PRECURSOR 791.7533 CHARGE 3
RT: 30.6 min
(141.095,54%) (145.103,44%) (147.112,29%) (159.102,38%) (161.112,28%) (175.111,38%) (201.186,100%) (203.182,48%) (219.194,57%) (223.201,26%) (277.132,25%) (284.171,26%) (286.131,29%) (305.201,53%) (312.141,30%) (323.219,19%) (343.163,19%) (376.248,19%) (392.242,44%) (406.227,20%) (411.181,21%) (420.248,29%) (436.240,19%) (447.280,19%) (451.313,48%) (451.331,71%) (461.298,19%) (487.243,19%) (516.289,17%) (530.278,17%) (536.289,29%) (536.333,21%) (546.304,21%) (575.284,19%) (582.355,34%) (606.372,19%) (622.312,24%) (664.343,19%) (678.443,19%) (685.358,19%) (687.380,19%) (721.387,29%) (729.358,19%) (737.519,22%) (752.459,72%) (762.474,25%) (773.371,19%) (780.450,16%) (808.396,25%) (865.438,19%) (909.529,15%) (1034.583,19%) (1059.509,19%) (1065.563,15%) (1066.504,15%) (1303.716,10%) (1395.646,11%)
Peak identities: 451.313: y1 +K[iTRAQ8plex], 582.355: y2 +M, 752.459: y4 +GL, 392.242: b1 +[iTRAQ8plex]-S, 536.289: b3 +SG, 664.343: b5 +AG, 721.387: b6 +G, 808.396: b7 +S, 865.438: b8 +G, 1066.504: b11 +SGG, 1395.646: b16
Match: [iTRAQ8plex]-SSGAGGSGSGGSGAGGLIGLMK[iTRAQ8plex] - 90%
Elemental formula: C84[13C]14H169N29[15N]2O34S
Bond coverage: 11 of 21
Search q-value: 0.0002
Measured neutral mass: 2372.238 Da
Residues whose order the peaks leave open: S2-G3, A4-G5, S9-G11, S12-G16, G19-L20

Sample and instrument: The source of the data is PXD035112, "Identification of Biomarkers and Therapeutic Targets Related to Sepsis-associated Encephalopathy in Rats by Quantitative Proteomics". The sample derives from Rattus norvegicus. Proteolysis: trypsin. Instrument used: TripleTOF 5600.